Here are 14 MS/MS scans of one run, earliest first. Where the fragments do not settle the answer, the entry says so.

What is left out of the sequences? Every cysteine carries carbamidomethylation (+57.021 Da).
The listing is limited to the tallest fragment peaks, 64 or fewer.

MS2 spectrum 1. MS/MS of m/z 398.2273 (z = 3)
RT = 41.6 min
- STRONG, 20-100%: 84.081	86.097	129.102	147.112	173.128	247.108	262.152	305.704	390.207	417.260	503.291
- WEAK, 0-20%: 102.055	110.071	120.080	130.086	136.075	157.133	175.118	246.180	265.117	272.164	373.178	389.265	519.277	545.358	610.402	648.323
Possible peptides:
1. RLFKEGSEVK | 0.95
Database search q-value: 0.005; Species: Pseudomonas putida; Residues the ladder does not order: R1-F3, G6-E8
Peaks accounted for:
m/z 84.08: imm. K-NH3
m/z 86.10: imm. L/I
m/z 102.06: imm. E
m/z 120.08: imm. F
m/z 129.10: y1-H2O
m/z 130.09: y1-NH3
m/z 147.11: y1
m/z 246.18: y2
m/z 389.27: a3
m/z 417.26: b3
m/z 519.28: y5
m/z 545.36: b4
m/z 648.32: y6

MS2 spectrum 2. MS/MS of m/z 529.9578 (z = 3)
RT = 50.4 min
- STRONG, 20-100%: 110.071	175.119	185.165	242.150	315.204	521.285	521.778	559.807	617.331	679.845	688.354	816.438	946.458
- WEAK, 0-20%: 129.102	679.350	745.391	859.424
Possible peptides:
1. IAGDLFQALAERQR | 0.80
Peaks accounted for:
m/z 175.12: y1
m/z 242.15: b3
m/z 559.81: y9++
m/z 617.33: b6
m/z 745.39: b7

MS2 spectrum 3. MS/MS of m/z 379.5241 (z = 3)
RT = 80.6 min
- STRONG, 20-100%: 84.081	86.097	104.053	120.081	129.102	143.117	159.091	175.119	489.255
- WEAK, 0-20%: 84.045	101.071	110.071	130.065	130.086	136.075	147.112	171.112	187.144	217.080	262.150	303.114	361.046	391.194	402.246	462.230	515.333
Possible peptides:
1. RFGAGWAESR | 0.95
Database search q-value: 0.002; Species: Pseudomonas putida; Residues the ladder does not order: R1-G5
Peaks accounted for:
m/z 84.05: imm. E-H2O
m/z 120.08: imm. F
m/z 159.09: imm. W
m/z 175.12: y1
m/z 262.15: y2
m/z 391.19: y3
m/z 462.23: y4
m/z 489.26: b5

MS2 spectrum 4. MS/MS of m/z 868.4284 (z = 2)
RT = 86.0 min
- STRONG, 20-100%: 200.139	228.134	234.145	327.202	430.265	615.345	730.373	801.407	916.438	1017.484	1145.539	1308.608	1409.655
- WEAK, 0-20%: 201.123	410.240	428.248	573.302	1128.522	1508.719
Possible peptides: no confident match

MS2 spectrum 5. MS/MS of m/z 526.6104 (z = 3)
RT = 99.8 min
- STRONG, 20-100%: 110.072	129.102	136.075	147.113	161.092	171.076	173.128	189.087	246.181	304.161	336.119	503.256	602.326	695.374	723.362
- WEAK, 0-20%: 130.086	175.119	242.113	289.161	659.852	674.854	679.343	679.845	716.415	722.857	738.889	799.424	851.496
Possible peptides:
1. TSAYDKLHSTLDVK | 0.85
2. STAYDKLHSTLDVK | 0.05
Different peptides fit this precursor.
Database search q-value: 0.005; Species: Pseudomonas putida; Residues the ladder does not order: Y4-L7, H8-D12
Peaks accounted for (first sequence):
m/z 110.07: imm. H
m/z 129.10: y1-H2O
m/z 130.09: y1-NH3
m/z 136.08: imm. Y
m/z 147.11: y1
m/z 161.09: a2
m/z 171.08: b2-H2O
m/z 189.09: b2
m/z 242.11: b3-H2O
m/z 246.18: y2
m/z 659.85: y11++
m/z 695.37: y12++
m/z 738.89: y13++
m/z 799.42: y7

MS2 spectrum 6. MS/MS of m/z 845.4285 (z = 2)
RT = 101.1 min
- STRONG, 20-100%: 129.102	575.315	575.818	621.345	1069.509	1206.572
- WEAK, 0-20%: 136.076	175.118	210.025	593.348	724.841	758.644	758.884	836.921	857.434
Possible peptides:
1. LKNQHPDQLMFYR | 0.90
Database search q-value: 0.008; Species: Pseudomonas putida; Residues the ladder does not order: L1-K2, N3-Q4, P6-D7, Q8-Y12
Peaks accounted for:
m/z 136.08: imm. Y
m/z 175.12: y1
m/z 593.35: a5
m/z 621.35: b5
m/z 724.84: y11++
m/z 836.92: p-NH3++
m/z 857.43: y6
m/z 1069.51: y8
m/z 1206.57: y9

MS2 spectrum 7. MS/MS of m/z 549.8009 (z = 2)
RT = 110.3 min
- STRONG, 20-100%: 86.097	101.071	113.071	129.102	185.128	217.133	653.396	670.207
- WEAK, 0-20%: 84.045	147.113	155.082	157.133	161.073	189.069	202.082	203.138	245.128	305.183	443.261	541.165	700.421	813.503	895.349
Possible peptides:
1. SNPFPLPAQK | 0.85
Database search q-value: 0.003; Species: Pseudomonas putida; Residues the ladder does not order: S1-N2, P3-F4, P5-L6, P7-Q9
Peaks accounted for:
m/z 84.05: imm. Q-NH3
m/z 86.10: imm. L/I
m/z 101.07: imm. Q
m/z 129.10: y1-H2O
m/z 147.11: y1
m/z 202.08: b2
m/z 443.26: y4
m/z 653.40: y6

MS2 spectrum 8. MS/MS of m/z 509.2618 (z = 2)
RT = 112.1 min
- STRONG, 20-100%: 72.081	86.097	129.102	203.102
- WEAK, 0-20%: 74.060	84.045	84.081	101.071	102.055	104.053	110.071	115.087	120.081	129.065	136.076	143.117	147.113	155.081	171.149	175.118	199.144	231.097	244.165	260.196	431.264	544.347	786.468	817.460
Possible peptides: none found

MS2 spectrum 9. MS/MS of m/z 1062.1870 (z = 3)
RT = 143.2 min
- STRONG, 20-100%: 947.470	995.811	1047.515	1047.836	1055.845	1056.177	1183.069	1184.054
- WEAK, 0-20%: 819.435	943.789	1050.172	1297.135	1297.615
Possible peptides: no reliable match

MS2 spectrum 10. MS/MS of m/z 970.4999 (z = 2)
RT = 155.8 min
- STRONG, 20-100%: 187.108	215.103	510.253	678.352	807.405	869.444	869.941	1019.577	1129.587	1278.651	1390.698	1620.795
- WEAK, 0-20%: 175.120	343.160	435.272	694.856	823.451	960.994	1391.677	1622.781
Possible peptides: no confident match

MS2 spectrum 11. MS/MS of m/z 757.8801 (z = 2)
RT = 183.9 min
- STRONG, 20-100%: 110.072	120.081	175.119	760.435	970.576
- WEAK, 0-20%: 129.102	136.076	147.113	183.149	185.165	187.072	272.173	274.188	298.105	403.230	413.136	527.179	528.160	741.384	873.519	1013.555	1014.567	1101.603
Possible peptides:
1. EADDNPLPFIEVR | 0.98
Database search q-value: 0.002; Species: Pseudomonas putida; Residues the ladder does not order: E1-N5, P8-I10
Peaks accounted for:
m/z 120.08: imm. F
m/z 175.12: y1
m/z 187.07: internal AD
m/z 274.19: y2
m/z 298.11: b3-H2O
m/z 403.23: y3
m/z 527.18: b5-H2O
m/z 528.16: b5-NH3
m/z 760.44: y6
m/z 873.52: y7
m/z 970.58: y8

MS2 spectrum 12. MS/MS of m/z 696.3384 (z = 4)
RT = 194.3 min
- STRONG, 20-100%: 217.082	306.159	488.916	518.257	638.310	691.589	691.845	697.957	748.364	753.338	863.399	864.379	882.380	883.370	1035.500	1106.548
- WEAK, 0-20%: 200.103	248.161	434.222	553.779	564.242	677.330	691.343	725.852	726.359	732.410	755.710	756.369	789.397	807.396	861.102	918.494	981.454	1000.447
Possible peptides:
1. EASDLSNKEGTLSHTLVHDALEEMR | 0.90
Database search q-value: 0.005; Species: Pseudomonas putida; Residues the ladder does not order: E1-L5, S6-S13, H14-V17, M24-R25
Peaks accounted for:
m/z 306.16: y2
m/z 564.24: y4
m/z 677.33: y5
m/z 691.85: p-H2O++++
m/z 725.85: y12++
m/z 748.36: y6
m/z 756.37: y20+++
m/z 863.40: y7
m/z 1000.45: y8

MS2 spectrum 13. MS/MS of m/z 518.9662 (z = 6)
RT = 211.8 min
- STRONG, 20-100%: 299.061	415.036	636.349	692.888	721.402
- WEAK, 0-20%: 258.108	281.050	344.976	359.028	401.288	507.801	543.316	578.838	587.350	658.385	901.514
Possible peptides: no reliable match

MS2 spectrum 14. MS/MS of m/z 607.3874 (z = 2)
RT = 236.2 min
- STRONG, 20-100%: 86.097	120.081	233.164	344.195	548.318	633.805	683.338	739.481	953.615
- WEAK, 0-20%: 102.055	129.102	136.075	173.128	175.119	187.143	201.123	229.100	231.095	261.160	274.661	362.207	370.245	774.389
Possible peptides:
1. FITLPLLQLR | 0.75
Peaks accounted for:
m/z 86.10: imm. L/I
m/z 120.08: imm. F
m/z 175.12: y1
m/z 233.16: a2
m/z 261.16: b2
m/z 344.20: b3-H2O
m/z 362.21: b3
m/z 370.25: y6++
m/z 739.48: y6
m/z 953.62: y8

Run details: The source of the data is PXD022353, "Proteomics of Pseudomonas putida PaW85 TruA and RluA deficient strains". Material from Pseudomonas putida KT2440 was analysed. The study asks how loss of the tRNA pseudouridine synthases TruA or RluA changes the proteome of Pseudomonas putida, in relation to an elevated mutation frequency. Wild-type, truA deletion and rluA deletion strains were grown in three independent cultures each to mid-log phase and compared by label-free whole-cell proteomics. Proteins were digested with trypsin. Instrument: LTQ Orbitrap XL.